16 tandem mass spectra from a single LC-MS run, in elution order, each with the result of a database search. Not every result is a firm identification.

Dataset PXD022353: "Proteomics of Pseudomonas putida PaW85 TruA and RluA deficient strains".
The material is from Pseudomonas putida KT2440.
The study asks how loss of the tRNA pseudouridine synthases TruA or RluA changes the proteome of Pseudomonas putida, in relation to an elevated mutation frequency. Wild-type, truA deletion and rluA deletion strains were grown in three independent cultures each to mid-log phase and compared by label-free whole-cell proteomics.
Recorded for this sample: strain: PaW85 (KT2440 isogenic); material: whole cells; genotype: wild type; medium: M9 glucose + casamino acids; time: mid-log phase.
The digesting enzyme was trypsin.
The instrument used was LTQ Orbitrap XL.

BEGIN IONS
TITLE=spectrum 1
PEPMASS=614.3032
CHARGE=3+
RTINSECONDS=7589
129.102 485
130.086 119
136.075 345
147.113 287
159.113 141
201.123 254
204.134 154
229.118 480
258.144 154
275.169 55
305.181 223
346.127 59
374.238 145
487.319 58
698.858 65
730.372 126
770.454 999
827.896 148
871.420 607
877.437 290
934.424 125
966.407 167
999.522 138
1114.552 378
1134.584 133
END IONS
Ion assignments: 129.10 is y1-H2O | 130.09 is y1-NH3 | 136.08 is imm Y | 147.11 is y1 | 159.11 is a2 | 201.12 is int VT | 204.13 is y2 | 229.12 is int VE | 258.14 is y6-NH3^2 | 305.18 is y3 | 346.13 is int SEE | 698.86 is y13^2 | 730.37 is y8 | 827.90 is y15^2 | 871.42 is y16^2 | 877.44 is y9 | 1134.58 is y11
Leading candidate: VSEEYVEKFTN(-17.03)GAVTGK
Certainty: fair
Other possibilities: -
Precursor neutral mass: 1839.888 Da

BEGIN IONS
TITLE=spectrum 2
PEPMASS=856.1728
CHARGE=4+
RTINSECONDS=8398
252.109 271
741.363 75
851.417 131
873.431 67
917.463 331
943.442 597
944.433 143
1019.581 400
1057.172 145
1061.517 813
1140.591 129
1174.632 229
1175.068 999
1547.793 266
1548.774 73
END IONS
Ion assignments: 252.11 is b2 | 741.36 is b7 | 851.42 is prec-NH3^4 | 917.46 is y18^2 | 943.44 is b9 | 1140.59 is y11 | 1175.07 is y23^2
Leading candidate: HNVAATFMAKPMTGEPGSAMHLHQSVVDVATGK via the M+2 peak
Certainty: tentative
Other possibilities: HNVAATFMAKPMTGEPGSAMHLHQSVVDAVTGK via the M+2 peak (speculative)
Precursor neutral mass: 3420.662 Da (M+2 peak)

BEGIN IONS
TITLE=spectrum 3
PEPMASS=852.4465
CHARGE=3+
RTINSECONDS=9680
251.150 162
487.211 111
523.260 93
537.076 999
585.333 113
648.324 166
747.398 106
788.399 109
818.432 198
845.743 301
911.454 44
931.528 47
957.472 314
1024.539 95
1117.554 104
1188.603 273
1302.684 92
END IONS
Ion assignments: 648.32 is y6 | 747.40 is y7 | 818.43 is y8 | 911.45 is b9 | 931.53 is y9 | 1024.54 is b10
Leading candidate: TTANLSSHVLPDEKEIAVAVESSR via the M+2 peak
Certainty: good
Other possibilities: -
Precursor neutral mass: 2554.318 Da (M+2 peak)

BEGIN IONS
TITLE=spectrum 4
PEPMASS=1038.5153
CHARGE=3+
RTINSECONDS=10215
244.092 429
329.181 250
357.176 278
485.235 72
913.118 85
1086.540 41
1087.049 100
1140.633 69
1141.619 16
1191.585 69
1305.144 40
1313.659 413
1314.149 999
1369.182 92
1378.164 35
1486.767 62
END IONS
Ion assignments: 244.09 is b3 | 329.18 is a4 | 357.18 is b4 | 485.24 is b5 | 1086.54 is y22^2 | 1087.05 is y22^2 M+1 | 1140.63 is y12 | 1191.59 is y24-H2O^2 | 1305.14 is y26-NH3^2 | 1313.66 is y26^2 | 1369.18 is y27-NH3^2 | 1486.77 is y16
Leading candidate: DAGIQPEEVSYINAHGTSTPAGDVAEVAAIK via the M+3 peak
Certainty: tentative
Other possibilities: -
Precursor neutral mass: 3112.524 Da (M+3 peak)

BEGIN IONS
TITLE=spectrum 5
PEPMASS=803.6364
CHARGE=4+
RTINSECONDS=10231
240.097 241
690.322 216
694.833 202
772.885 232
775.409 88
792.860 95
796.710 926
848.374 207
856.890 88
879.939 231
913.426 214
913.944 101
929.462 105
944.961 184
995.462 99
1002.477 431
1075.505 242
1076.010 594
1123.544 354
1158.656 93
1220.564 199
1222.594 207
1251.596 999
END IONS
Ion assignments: 792.86 is y15^2 | 848.37 is y16-NH3^2 | 856.89 is y16^2 | 913.43 is y17^2 | 929.46 is y8 | 1123.54 is b11 | 1222.59 is b12
Leading candidate: SEAQGHLASLEVYLQSTGGHDTPVSDDLQR via the M+1 peak
Certainty: tentative
Other possibilities: -
Precursor neutral mass: 3210.516 Da (M+1 peak)

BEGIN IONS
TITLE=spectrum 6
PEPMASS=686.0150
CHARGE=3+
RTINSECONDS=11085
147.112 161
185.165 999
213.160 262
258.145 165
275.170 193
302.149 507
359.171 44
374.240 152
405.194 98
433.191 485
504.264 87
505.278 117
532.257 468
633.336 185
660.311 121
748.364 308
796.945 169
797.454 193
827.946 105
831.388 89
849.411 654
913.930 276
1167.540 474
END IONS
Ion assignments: 147.11 is y1 | 185.17 is a2 | 213.16 is b2 | 258.15 is y2-NH3 | 275.17 is y2 | 302.15 is int PGF | 359.17 is int QMV | 374.24 is y3 | 505.28 is y4 | 633.34 is y5 | 748.36 is y6 | 849.41 is y7 | 1167.54 is y11
Leading candidate: VIPGFM(+15.99)VQGGGFTDQMVQK via the M+1 peak
Certainty: good
Other possibilities: -
Precursor neutral mass: 2055.023 Da (M+1 peak)

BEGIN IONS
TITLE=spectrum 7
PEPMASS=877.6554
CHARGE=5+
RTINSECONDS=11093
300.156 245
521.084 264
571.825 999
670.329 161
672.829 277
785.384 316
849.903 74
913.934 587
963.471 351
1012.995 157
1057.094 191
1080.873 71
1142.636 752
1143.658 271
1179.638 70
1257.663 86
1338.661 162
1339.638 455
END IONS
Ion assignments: 571.83 is y10^2 | 672.83 is b11^2 | 785.38 is b13^2 | 849.90 is b14^2 | 913.93 is b15^2 | 963.47 is b16^2 | 1013.00 is b17^2 | 1142.64 is y10 | 1257.66 is y11
Leading candidate: RPGLFYWHTDAPQEQVVVSDGKNVTLWDPDLEQATIKK via the M+3 peak
Certainty: tentative
Other possibilities: -
Precursor neutral mass: 4383.241 Da (M+3 peak)

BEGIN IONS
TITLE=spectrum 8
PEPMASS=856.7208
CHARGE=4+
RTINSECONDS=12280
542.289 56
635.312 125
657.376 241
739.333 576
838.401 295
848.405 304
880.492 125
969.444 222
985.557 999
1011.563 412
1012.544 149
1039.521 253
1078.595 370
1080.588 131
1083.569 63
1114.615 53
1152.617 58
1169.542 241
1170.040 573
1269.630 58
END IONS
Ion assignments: 542.29 is b10^2 | 657.38 is y20^3 | 880.49 is y18^2 | 985.56 is y20^2 | 1011.56 is y11 | 1078.60 is y22^2 | 1083.57 is b10
Leading candidate: LAPEQVKSTELAGEPIVQILSHAPGNGQAIGGLK via the M+1 peak
Certainty: tentative
Other possibilities: -
Precursor neutral mass: 3422.854 Da (M+1 peak)

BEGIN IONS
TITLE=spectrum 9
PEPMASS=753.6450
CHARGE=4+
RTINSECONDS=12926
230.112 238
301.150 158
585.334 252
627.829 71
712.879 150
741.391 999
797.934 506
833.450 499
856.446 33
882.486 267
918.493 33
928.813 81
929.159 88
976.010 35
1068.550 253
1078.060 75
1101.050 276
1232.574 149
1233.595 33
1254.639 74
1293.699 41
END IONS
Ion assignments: 627.83 is y11^2 | 712.88 is y13^2 | 741.39 is y14^2 | 797.93 is y15^2 | 833.45 is y16^2 | 856.45 is b8 | 882.49 is y7 | 918.49 is y18^2 | 976.01 is y19^2 | 1068.55 is y9 | 1078.06 is y21^2 | 1232.57 is b12 | 1254.64 is y11
Leading candidate: SLEGLENIGFDGLAIGGLSVGEPKHEMIK via the M+1 peak
Certainty: good
Other possibilities: -
Precursor neutral mass: 3010.551 Da (M+1 peak)

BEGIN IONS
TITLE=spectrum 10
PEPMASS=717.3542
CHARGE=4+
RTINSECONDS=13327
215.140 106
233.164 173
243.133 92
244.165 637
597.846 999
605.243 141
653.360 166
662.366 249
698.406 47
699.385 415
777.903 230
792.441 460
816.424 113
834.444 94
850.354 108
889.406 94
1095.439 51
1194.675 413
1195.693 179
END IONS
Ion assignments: 215.14 is a2 | 243.13 is b2 | 244.17 is y2 | 597.85 is y10^2 | 605.24 is b9^2 | 653.36 is y11-H2O^2 | 662.37 is y11^2 | 792.44 is y13^2 | 850.35 is b6 | 1095.44 is b8 | 1194.68 is y10
Leading candidate: IEC(+57.02)HYFMNNAFLEPDQLIRDLPK via the M+3 peak
Certainty: good
Other possibilities: -
Precursor neutral mass: 2865.388 Da (M+3 peak)

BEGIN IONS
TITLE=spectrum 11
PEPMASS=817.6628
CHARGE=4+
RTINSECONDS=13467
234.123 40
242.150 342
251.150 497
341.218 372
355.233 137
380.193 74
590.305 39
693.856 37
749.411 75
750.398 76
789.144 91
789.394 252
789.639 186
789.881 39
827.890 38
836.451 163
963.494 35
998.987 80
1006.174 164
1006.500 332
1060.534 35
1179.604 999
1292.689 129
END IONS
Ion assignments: 251.15 is b2 | 380.19 is b3 | 693.86 is b12^2 | 749.41 is y7 | 750.40 is b13^2 | 789.14 is y28^4 | 789.39 is y28^4 M+1 | 789.64 is y28^4 M+2 | 827.89 is y15^2 | 836.45 is y8 | 1006.17 is y27^3 | 1006.50 is y27^3 M+1 | 1060.53 is y10
Leading candidate: LHETLQELGHLDLIVC(+57.02)GFMSHSSVSTTVR via the M+1 peak
Certainty: good
Other possibilities: LHETLQELGHLDIIVC(+57.02)GFMSHSSVSTTVR via the M+1 peak (speculative)
Precursor neutral mass: 3266.622 Da (M+1 peak)

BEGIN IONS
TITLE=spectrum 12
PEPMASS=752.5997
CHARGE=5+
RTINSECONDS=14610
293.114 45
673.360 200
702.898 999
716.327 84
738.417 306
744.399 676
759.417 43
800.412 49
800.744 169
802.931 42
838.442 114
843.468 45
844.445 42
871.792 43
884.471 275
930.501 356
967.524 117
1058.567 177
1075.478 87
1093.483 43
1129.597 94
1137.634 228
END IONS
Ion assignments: 673.36 is y5 | 744.40 is y6 | 800.41 is b14-NH3^2 | 843.47 is y7 | 844.45 is b8-H2O | 930.50 is y8 | 1058.57 is y9 | 1129.60 is y10
Leading candidate: QMGVPVHINIEEIRKPELDAM(+15.99)LVAQSVAQQLER via the M+1 peak
Certainty: tentative
Other possibilities: QM(+15.99)GVPVHINIEEIRKPELDAMLVAQSVAQQLER via the M+1 peak (speculative)
Precursor neutral mass: 3757.962 Da (M+1 peak)

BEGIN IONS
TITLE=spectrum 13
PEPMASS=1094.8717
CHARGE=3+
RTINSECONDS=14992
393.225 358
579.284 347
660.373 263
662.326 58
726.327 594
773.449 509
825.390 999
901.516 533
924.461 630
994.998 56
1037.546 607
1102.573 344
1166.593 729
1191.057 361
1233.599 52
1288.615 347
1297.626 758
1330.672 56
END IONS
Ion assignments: 393.23 is y3 | 579.28 is y5 | 660.37 is b6 | 662.33 is y6-CH4SO | 726.33 is y6 | 773.45 is b7 | 825.39 is y7 | 901.52 is b8 | 924.46 is y8 | 1037.55 is y9 | 1166.59 is y10 | 1191.06 is y21^2 | 1297.63 is y11 | 1330.67 is b12
Leading candidate: GKDVFIIQPTC(+57.02)APTNDNLMELVVM(+15.99)ADAFR via the M+1 peak
Certainty: good
Other possibilities: -
Precursor neutral mass: 3281.593 Da (M+1 peak)

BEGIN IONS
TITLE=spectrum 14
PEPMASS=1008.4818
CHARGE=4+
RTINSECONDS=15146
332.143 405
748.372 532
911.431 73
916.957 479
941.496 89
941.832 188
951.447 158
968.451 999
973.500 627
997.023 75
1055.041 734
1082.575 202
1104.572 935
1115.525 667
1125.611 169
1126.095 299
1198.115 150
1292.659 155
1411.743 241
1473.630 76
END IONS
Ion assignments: 748.37 is y6 | 911.43 is y7 | 916.96 is b18^2 | 951.45 is b10 | 968.45 is y8 | 973.50 is b19^2 | 1055.04 is b20^2 | 1104.57 is b21^2 | 1115.53 is y9 | 1473.63 is y12
Leading candidate: HAGVVDAEATIANDNRVVLYVWYDNEFGYSC(+57.02)QVVR via the M+1 peak
Certainty: speculative
Other possibilities: HAGVVDAEATIANDNRVVLYVWYDN(+0.98)EFGYSC(+57.02)QVVR (speculative)
Precursor neutral mass: 4029.898 Da (M+1 peak)

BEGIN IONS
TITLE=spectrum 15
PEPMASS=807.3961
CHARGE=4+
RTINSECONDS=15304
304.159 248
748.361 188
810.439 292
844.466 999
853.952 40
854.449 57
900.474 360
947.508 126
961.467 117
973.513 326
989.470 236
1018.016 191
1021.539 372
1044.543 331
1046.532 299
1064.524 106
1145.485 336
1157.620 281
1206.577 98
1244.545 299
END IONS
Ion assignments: 304.16 is y2 | 810.44 is y14^2 | 853.95 is y15^2 | 854.45 is y15^2 M+1 | 900.47 is y8 | 1018.02 is y19^2
Leading candidate: EGMMAIEADIEDAAASPIFAKYPTVLADER via the M+2 peak
Certainty: tentative
Other possibilities: -
Precursor neutral mass: 3225.555 Da (M+2 peak)

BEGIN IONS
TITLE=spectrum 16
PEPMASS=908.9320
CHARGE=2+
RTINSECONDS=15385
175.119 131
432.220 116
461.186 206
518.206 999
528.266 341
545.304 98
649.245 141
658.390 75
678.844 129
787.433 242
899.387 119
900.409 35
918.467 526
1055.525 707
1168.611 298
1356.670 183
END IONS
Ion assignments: 175.12 is y1 | 432.22 is y3 | 461.19 is b4 | 518.21 is b5 | 528.27 is y8^2 | 545.30 is y4 | 649.25 is b6 | 658.39 is y5 | 678.84 is y11^2 | 787.43 is y6 | 899.39 is b8 | 900.41 is prec-NH3^2 | 918.47 is y7 | 1055.53 is y8 | 1168.61 is y9 | 1356.67 is y11
Leading candidate: C(+39.99)GFLGMLHMEIIQER
Certainty: fair
Other possibilities: -
Precursor neutral mass: 1815.849 Da